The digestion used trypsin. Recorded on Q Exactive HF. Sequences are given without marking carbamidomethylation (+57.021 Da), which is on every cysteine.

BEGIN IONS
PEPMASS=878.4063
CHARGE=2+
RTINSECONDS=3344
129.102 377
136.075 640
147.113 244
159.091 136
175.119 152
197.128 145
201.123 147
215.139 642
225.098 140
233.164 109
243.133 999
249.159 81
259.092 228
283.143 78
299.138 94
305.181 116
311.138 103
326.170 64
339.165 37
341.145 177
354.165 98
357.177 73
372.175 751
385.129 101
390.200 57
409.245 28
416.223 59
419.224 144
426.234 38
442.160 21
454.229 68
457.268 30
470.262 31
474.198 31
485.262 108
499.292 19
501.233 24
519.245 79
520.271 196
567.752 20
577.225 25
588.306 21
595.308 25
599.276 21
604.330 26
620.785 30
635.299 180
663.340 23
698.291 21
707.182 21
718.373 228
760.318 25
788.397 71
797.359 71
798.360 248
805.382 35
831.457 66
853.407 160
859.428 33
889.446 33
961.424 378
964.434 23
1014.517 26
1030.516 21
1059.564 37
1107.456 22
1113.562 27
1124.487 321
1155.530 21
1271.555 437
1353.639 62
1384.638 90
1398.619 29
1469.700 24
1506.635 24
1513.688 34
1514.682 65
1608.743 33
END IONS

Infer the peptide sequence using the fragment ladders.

Given a precursor m/z of 878.4063 and a charge of 2+, the neutral mass equals 1754.798 Da.

y series (read from the C-terminus; start 19.018, water plus a proton):
y1 147.113: +128.095 = K
y3 305.181: +158.068 = a gap that may be A + S, or G + T (this step gives no order)
y4 419.224: +114.043 = N
y5 520.271: +101.047 = T
y6 635.299: +115.028 = D
y7 798.360: +163.061 = Y
y8 961.424: +163.064 = Y
y9 1124.487: +163.063 = Y
y10 1271.555: +147.068 = F
y11 1384.638: +113.083 = L/I
y12 1513.688: +129.050 = E
The gap from the last y ion to the whole peptide (MH+) is 242.12, which corresponds to a gap that may be E + L/I, or N + Q (this step gives no order)

The b series goes from the N-terminus, and its starting value is a proton (1.007):
b2 243.133: +242.126 = a gap that may be E + L/I, or K + N (this step gives no order)
b3 372.175: +129.042 = E
b4 485.262: +113.087 = L/I

Putting the steps together: <gap 242.126>ELFYYYDTN<gap 158.068>K. This is not a full sequence. Leu and Ile weigh the same, so both are written L.

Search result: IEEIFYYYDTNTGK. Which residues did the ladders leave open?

242.126: IE, 242.127 by calculation
158.068: TG, 158.069 by calculation
Calculated mass 1754.804 Da; observed 1754.798 Da.

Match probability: 0.99
Ion assignments: 147.113 -> y1; 305.181 -> y3; 419.224 -> y4; 520.271 -> y5; 635.299 -> y6; 798.360 -> y7; 961.424 -> y8; 1124.487 -> y9; 1271.555 -> y10; 1384.638 -> y11; 1513.688 -> y12; 243.133 -> b2; 372.175 -> b3; 485.262 -> b4; 129.102 -> y1-H2O; 1107.456 -> y9-NH3; 354.165 -> b3-H2O; 215.139 -> a2; 457.268 -> a4; 259.092 -> internal-EE; 283.143 -> internal-FY-CO; 311.138 -> internal-FY; 390.200 -> internal-EIF; 442.160 -> internal-YYD; 474.198 -> internal-FYY; 519.245 -> internal-EEIF; 136.075 -> imm(Y)